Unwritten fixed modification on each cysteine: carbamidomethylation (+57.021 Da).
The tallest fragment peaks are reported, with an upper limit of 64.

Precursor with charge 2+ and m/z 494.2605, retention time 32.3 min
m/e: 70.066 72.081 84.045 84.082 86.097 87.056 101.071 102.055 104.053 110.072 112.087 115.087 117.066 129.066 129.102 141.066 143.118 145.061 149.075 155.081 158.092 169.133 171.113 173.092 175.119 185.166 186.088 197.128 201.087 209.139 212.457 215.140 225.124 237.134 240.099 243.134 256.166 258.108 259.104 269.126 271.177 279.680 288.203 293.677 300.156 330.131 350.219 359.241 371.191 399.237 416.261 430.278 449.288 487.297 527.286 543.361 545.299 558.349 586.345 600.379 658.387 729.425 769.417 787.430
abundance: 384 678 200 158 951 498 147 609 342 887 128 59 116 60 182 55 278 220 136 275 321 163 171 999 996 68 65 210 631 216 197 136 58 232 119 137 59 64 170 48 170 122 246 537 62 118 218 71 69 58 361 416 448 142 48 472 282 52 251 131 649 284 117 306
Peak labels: E-H2O immonium = 84.045, L/I immonium = 86.097, Q immonium = 101.071, E immonium = 102.055, R-NH3 immonium = 112.087, y1-NH3 = 158.092, a2 = 173.092, y1 = 175.119, b2 = 201.087, y2-NH3 = 271.177, y2 = 288.203, b3 = 330.131, int(LEQ) = 371.191, y3-NH3 = 399.237, y3 = 416.261, y4 = 545.299, y5 = 658.387, y6-H2O = 769.417, y6 = 787.430
Candidate sequences:
#1 AEELEQLR: 99%
Monoisotopic mass: 986.5033 Da
Precursor error: +3.2 ppm
Protein match: Iron-sulfur cluster carrier protein (SAMN04488557_2739, A0A1I7NPZ0)
Residues: 51-58

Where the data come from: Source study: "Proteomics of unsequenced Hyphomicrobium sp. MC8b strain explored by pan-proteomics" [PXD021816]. The biological material was derived from Hyphomicrobium sp. MC8b. Conditions of this sample: strain: MC8b; material: cells; medium: mineral minimal medium; time: exponential phase; genome: PRJEB40967. Protease used: trypsin. These spectra were measured on Q Exactive HF.